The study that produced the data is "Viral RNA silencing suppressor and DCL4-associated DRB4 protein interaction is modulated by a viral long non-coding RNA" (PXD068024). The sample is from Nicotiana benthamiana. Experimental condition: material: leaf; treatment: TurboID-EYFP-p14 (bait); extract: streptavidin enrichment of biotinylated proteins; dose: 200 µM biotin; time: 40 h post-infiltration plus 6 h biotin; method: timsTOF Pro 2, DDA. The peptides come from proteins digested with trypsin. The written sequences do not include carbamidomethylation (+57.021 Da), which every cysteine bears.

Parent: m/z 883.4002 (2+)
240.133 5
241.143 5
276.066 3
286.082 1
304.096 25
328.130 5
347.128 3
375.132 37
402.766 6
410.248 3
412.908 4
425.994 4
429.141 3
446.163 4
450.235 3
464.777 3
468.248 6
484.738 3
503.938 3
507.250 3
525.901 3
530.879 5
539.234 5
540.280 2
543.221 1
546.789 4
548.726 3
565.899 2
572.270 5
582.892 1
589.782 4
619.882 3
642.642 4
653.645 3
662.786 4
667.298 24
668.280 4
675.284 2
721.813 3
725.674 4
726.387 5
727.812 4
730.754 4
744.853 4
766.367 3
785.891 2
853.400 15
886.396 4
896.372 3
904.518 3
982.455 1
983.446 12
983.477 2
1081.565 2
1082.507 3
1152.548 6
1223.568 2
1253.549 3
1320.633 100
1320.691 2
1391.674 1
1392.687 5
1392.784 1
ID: (+42.01)-M(+15.99)NAAPAAVESVQCFGR
P(correct): 99%
Modifications: acetylation on the N-terminus and oxidation on M1 | Theoretical neutral mass: 1764.7923 Da | Error: -3.7 ppm | Explained intensity: 61% | Backbone bonds with an ion: 10 of 15 | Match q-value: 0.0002 | From protein: 40S ribosomal protein S16 (LOC104212299, A0A1U7VDB6) | Precursor neutral mass: 1764.786 Da | Order not shown by the fragments: M1-N2, A7-V8, C13-R16
Explained peaks: y4 (539.23), y5 (667.30), y6 (766.37), y7 (853.40), y8 (982.46), y10 (1152.55), y11 (1223.57), y12 (1320.63), y13 (1391.67), b2 (304.10), b3 (375.13), b4 (446.16), b5 (543.22), b2-H2O (286.08), b4-NH3 (429.14), b7-NH3 (668.28), b9-NH3 (896.37), internal AAP (240.13), internal PAAVE (468.25)